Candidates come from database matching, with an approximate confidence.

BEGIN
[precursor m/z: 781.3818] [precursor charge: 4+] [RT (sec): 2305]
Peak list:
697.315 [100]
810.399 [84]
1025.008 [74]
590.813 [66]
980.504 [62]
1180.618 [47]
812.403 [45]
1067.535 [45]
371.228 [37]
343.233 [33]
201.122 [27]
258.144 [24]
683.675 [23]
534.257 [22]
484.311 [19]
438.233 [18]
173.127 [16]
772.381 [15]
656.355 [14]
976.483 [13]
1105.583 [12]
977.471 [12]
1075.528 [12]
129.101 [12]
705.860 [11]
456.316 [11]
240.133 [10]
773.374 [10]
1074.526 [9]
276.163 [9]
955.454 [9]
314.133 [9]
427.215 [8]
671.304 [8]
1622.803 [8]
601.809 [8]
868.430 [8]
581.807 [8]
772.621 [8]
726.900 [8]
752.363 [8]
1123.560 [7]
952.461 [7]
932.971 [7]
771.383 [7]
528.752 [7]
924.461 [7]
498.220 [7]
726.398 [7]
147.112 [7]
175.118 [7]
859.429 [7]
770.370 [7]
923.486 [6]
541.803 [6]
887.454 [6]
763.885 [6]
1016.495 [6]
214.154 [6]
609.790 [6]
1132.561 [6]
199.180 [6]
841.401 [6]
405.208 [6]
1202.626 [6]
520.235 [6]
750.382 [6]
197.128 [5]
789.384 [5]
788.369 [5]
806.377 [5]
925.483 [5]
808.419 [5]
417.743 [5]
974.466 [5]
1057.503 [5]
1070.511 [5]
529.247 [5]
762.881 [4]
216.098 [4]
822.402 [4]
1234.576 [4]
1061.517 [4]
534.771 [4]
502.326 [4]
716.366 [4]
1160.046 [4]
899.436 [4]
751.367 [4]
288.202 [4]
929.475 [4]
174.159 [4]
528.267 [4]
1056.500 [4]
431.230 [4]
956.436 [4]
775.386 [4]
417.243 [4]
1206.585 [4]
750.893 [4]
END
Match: QLGN[Deamidated]TSSVANTPSEIPDAHKAEQEDIIEK [low, 60%] or Q[Deamidated]LGNTSSVANTPSEIPDAHKAEQEDIIEK [very low, 25%] or another sequence or form [very low, 15%]
The peaks do not settle the modification site.
Protein: SWI/SNF complex subunit SWI3 (SWI3, P32591) | Protein positions: 225-253 | Observed mass: 3121.498 Da
Annotation under the best match: b20++ 1025.008, y3-H2O 371.228, y2-H2O 258.144, b20+++ 683.675, y4-H2O 484.311, y17++ 976.483, y19++ 1075.528, y1-H2O 129.101, y12++ 705.860, b11 1074.526, b10-H2O 955.454, int(PSE) 314.133, b7-H2O 671.304, y14 1622.803, y10++ 601.809, y15++ 868.430, y20-H2O++ 1123.560, y16++ 932.971, y16-NH3++ 924.461, b5-NH3 498.220, y1 147.112, b9 859.429, b8-H2O 770.370, b20-NH3++ 1016.495, a2 214.154, y20++ 1132.561, b9-H2O 841.401, y10 1202.626, b8 788.369, y9-NH3 1057.503, y9-NH3++ 529.247, y4 502.326, b11-H2O 1056.500, b10-NH3 956.436

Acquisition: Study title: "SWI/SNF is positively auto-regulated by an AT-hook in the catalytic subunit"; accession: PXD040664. The sample derives from Saccharomyces cerevisiae. The sample: material: purified SWI/SNF complex bound to nucleosomes; treatment: BS3 crosslinking; dose: 115 uM BS3; time: 2 h crosslinking. Protease for the digest: trypsin. Tandem mass spectra were obtained on LTQ Orbitrap Elite by means of HCD fragmentation.